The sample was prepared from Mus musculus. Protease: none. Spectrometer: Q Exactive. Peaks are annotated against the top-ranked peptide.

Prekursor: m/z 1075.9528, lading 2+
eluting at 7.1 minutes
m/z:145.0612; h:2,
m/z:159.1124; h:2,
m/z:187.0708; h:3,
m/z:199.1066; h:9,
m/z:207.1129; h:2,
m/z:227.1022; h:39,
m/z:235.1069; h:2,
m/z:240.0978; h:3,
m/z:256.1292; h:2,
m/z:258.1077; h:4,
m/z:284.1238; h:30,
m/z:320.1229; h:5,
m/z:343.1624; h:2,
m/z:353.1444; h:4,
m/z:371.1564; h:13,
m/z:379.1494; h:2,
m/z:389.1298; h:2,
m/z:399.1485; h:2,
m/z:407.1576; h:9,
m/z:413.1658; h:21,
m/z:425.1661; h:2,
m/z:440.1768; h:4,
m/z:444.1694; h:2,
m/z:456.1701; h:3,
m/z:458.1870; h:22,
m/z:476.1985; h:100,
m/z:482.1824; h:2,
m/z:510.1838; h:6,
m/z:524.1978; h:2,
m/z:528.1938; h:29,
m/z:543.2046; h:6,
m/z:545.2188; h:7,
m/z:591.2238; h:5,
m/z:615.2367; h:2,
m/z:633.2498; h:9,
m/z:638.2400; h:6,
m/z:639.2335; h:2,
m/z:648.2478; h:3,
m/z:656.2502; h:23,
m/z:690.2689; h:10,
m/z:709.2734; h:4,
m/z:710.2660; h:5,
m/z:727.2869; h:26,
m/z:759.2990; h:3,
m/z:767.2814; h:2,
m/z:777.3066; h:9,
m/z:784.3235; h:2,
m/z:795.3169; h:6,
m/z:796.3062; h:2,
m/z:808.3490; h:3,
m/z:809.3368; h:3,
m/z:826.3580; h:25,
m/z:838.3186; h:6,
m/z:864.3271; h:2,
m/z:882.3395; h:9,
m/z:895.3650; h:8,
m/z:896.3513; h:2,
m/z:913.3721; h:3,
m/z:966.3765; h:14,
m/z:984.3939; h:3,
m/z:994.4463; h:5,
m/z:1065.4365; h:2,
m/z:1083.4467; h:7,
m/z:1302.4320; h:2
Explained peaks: y5 (476.20), int(PGE) (284.12), int(PGEED) (528.19), int(PGEEDQ) (656.25), y5-H2O (458.19), int(PGEE) (413.17), b9-H2O (966.38), int(PEGS) (371.16), y8-H2O (777.31), int(SFGD) (407.16), y9 (882.34), b10 (1083.45), y8 (795.32), int(FGD) (320.12), y6 (591.22), b2 (258.11), b9 (984.39), b2-H2O (240.10), y7 (648.25), int(GDPE) (399.15), int(EDQA) (444.17), b10-H2O (1065.44), b5-NH3 (524.20), y4 (379.15), y9-H2O (864.33), b7-H2O (767.28)
Possible peptides:
1) EQPGEEDQAVSVSFGDPEGSS: medium, 80%
2) EQPGEDEQAVSVSFGDPEGSS: very low, 10%
These differ by one swap of neighbours.
Precursor neutral mass: 2149.891 Da